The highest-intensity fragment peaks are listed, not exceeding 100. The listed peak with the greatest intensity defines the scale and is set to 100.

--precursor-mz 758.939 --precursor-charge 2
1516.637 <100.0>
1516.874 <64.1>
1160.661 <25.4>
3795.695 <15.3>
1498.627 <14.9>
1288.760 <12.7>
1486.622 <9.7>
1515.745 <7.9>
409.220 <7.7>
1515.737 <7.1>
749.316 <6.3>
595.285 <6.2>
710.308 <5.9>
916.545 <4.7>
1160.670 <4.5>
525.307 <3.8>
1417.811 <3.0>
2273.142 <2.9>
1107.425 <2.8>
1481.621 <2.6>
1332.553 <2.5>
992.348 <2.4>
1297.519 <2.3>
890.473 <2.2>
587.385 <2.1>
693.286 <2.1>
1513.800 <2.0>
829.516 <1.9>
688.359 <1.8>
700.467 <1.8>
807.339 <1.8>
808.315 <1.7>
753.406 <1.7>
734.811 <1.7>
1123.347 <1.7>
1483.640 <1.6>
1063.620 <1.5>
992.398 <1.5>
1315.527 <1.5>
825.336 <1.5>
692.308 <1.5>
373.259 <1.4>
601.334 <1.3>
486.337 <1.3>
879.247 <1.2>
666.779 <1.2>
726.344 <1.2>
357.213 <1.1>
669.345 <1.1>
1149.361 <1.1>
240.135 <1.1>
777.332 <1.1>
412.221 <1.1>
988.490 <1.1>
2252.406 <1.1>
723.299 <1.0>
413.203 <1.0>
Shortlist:
- VEKPFSEITIVVR | probable
Mods: none; Molecular formula: C70H117N17O20; Share of listed intensity explained: 28%; Bonds covered: 10 of 12; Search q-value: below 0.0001; Organism: Caulobacter vibrioides; Precursor neutral mass: 1515.863 Da; Order taken from the database: V11-R13
Fragment assignments: y3 at 373.259 | y4 at 486.337 | y5 at 587.385 | y6 at 700.467 | y7 at 829.516 | y8 at 916.545 | y9 at 1063.620 | y10 at 1160.670 | y11 at 1288.760 | y12 at 1417.811 | b3 at 357.213 | b5 at 601.334 | b6 at 688.359 | parent at 1516.874

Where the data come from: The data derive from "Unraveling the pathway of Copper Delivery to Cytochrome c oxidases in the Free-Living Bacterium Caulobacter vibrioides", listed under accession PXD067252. The sample material stems from Caulobacter vibrioides NA1000. Conditions of this sample: strain: NA1000; material: whole cells. Proteins were cut into peptides with trypsin. Run on timsTOF Pro.